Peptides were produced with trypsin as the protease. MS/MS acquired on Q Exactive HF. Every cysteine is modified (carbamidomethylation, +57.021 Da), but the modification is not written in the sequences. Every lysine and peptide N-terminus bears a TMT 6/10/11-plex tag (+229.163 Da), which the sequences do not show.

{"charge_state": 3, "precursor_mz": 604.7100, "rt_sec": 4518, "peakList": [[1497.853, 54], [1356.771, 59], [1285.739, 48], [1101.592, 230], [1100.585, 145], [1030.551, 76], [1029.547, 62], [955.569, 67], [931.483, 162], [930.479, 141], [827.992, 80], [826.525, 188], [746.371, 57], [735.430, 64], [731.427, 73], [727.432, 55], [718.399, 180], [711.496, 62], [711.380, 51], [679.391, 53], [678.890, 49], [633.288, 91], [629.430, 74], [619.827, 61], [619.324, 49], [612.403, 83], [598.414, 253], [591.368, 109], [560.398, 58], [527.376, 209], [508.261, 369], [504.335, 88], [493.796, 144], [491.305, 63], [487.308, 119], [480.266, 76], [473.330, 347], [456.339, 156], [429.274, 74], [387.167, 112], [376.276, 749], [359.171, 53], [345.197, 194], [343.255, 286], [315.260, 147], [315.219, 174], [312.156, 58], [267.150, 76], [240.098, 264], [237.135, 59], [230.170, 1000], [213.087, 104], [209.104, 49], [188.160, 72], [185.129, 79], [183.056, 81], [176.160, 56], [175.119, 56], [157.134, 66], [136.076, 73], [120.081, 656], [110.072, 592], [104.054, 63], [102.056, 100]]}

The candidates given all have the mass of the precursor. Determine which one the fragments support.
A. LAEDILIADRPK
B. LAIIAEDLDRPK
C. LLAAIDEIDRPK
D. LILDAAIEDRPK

It's C: LLAAIDEIDRPK.

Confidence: 99%
Annotated peaks:
376.276	y1
473.330	y2
629.430	y3
315.219	y3^2+
429.274	y5^2+
493.796	y6^2+
1285.739	y9
1356.771	y10
678.890	y10^2+
735.430	y11^2+
343.255	b1
456.339	b2
527.376	b3
598.414	b4
711.496	b5
826.525	b6
955.569	b7
612.403	y3-17
727.432	y4-17
315.260	a1
102.056	immonium E
230.170	cleaved tag
679.391	y10^2+ iso1